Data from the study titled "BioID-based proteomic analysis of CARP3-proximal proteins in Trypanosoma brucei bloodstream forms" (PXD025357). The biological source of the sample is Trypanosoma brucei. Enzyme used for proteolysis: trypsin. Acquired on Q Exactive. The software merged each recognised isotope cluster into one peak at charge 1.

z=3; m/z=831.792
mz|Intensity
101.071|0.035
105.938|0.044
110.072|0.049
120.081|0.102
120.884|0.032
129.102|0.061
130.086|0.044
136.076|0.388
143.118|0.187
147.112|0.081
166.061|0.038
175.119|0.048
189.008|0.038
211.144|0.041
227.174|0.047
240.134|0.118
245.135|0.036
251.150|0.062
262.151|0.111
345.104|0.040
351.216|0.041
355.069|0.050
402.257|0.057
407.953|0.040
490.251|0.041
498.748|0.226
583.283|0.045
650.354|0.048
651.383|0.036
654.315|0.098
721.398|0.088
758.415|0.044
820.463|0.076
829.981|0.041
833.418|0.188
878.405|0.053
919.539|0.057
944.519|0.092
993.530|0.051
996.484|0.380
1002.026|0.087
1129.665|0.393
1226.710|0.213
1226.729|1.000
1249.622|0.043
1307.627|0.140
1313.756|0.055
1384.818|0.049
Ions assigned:
- y_1 +R, 175.119
- y_6, 650.354
- y_7 +A, 721.398
- y_8 +V, 820.463
- y_9 +V, 919.539
- y_11 +PL, 1129.665
- y_12 +P, 1226.729
- y_13 +S, 1313.756
- y_14 +A, 1384.818
- b_2 +IH, 251.150
- b_8, 833.418
- b_9 +Y, 996.484
- b_9++, 498.748
- b_12-H2O, 1249.622
- int PL, 211.144
- int PQTAAN, 583.283
- Q immonium, 101.071
- H immonium, 110.072
- Y immonium, 136.076
Peptide call: IHPQTAANYLASPPLVVAYALAGR
Reliability: 0.99
Close rivals: none
Modified residues: none
Chemical formula: C115H181N31O31
Monoisotopic mass: 2492.3540 Da
Bonds covered: 12 of 23
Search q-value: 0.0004
Precursor neutral mass: 2492.354 Da